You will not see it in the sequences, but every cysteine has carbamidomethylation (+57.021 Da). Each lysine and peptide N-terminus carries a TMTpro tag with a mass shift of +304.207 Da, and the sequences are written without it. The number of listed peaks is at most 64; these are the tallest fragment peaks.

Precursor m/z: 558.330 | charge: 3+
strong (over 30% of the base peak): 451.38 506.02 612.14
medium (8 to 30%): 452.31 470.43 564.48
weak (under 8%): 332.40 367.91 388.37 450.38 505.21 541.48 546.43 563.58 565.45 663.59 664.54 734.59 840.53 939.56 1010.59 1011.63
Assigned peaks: 451.38 -> y1 +K | 564.48 -> y2 +I | 663.59 -> y3 +V | 332.40 -> y3++ | 734.59 -> y4 +A | 840.53 -> b5 | 939.56 -> b6 +V | 470.43 -> b6++ | 1010.59 -> b7 +A | 506.02 -> b7++ | 612.14 -> b9++ +VI | 452.31 -> y1 M+1 | 565.45 -> y2 M+1 | 664.54 -> y3 M+1 | 1011.63 -> b7 M+1
Hits:
1) AEGYDVAVIK	near certain, 99%
Mods: only the fixed ones | Formula: C64[13C]14H127N13[15N]4O22 | Theoretical neutral mass: 1671.9693 Da | Backbone bonds with an ion: 5 of 9 | Neutral mass: 1671.968 Da | Order taken from the database: A1-D5

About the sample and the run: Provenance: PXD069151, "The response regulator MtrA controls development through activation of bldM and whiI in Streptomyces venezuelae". Taxonomy: Streptomyces venezuelae. The sample: strain: NRRL B-65442; material: mycelium from agar colonies; time: 5 days; mixed channels: wild type and mtrA deletion, each on MYM agar and R2YE agar; genome: NZ_CP018074.1. Protease for the digest: trypsin. The spectra come from Orbitrap Eclipse, and fragmentation was by CID. Fragment masses are of low resolution, good to about 0.5 m/z.